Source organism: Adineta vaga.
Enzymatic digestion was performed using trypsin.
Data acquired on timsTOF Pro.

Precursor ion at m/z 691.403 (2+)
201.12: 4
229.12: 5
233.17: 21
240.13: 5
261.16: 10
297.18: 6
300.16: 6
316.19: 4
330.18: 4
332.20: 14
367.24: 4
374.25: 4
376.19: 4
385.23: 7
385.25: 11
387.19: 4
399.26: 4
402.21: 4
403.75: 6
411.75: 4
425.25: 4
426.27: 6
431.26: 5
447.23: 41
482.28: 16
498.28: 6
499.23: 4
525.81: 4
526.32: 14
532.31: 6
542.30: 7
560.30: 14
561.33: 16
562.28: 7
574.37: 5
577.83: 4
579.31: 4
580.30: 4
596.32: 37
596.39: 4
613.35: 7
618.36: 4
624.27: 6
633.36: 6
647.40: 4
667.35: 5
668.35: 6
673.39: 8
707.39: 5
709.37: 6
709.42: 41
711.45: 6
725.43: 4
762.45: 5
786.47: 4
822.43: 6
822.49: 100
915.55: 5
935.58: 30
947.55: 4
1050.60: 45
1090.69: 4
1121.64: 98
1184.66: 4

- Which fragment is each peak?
  int(DI) 229.12, a_2 233.17, b_2 261.16, int(IAD) 300.16, b_3 332.20, y_7++ 411.75, b_4 447.23, y_4 482.28, y_9++ 525.81, a_5 532.31, b_5-H2O 542.30, b_5 560.30, y_10++ 561.33, y_5-NH3 579.31, y_5 596.32, b_6 673.39, y_6 709.42, b_7 786.47, y_7 822.49, y_8 935.58, y_9 1050.60, y_10 1121.64

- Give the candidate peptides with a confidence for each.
  FIADILINGLHR, firm

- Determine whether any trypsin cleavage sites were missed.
  Zero missed sites.

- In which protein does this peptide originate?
  Small ribosomal subunit protein eS1 (EDS130_LOCUS25628, A0A814WRY6, Adineta ricciae), residues 273 to 284; number of other genes with the same peptide: 3.